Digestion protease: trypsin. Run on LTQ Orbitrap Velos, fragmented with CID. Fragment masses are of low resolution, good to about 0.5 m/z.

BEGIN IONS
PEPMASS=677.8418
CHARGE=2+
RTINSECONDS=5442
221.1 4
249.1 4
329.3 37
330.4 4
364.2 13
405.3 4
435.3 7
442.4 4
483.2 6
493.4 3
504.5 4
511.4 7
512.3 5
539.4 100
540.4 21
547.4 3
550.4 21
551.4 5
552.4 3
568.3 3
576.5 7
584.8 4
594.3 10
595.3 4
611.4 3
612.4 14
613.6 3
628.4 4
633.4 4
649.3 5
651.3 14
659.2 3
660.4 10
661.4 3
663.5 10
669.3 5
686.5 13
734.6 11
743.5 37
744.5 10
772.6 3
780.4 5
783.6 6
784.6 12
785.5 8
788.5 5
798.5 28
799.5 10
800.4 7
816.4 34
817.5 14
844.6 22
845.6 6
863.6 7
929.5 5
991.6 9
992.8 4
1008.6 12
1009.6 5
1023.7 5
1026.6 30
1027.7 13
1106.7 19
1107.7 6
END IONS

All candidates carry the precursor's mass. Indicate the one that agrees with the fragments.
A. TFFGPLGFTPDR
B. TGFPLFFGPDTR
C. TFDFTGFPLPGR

Select C (TFDFTGFPLPGR). b and y ion matches: 4 for A, 1 for B and 15 for C.

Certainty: secure
Identified fragments: 539.4 y5; 743.5 y7; 329.3 y3; 816.4 b7; 1026.6 b9; 798.5 b7-H2O; 844.6 y8; 540.4 y5 isotope; 1106.7 y10; 612.4 b5; 817.5 b7 isotope; 651.3 b6-H2O; 1027.7 b9 isotope; 686.5 y6; 364.2 b3; 1008.6 b9-H2O; 594.3 b5-H2O; 799.5 b7-H2O isotope; 744.5 y7 isotope; 991.6 y9; 511.4 b4; 845.6 y8 isotope; 1107.7 y10 isotope; 483.2 a4; 1009.6 b9-H2O isotope; 788.5 a7; 442.4 y4; 249.1 b2; 221.1 a2; 992.8 y9 isotope; 493.4 b4-H2O